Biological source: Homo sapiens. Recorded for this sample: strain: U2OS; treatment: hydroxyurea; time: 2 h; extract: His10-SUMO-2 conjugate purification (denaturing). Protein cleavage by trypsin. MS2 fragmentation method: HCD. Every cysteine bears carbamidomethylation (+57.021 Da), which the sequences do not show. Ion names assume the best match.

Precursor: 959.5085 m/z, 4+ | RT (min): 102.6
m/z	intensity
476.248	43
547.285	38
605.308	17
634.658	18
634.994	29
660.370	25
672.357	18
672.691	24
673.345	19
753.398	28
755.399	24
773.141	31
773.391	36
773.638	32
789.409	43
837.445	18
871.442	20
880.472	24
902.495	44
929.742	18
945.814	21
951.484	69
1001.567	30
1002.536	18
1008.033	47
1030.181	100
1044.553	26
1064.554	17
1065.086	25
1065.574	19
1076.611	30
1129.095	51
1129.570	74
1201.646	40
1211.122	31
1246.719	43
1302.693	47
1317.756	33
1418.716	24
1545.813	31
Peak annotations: 476.248: y5, 547.285: y6, 634.658: b19³⁺, 634.994: b19³⁺ iso1, 660.370: y7, 672.357: b20³⁺, 672.691: b20³⁺ iso1, 755.399: b15²⁺, 789.409: y8, 871.442: b17-H2O²⁺, 902.495: y9, 951.484: b19²⁺, 1001.567: y10, 1008.033: b20²⁺, 1129.095: b22²⁺, 1201.646: y12, 1302.693: y13
Best hit: (carb)-TRTTSHGRVGATAAVYSAAILEYLTAEVLELAGNASK
Confidence: highly likely
Mods: carbamylation on the N-terminus | Elemental formula: C166H272N48O56 | Share of listed intensity explained: 46% | Species: Homo sapiens | Order not shown by the fragments: T1-V15, Y16-A19, L21-E22, Y23-L24, A26-E27, G33-K37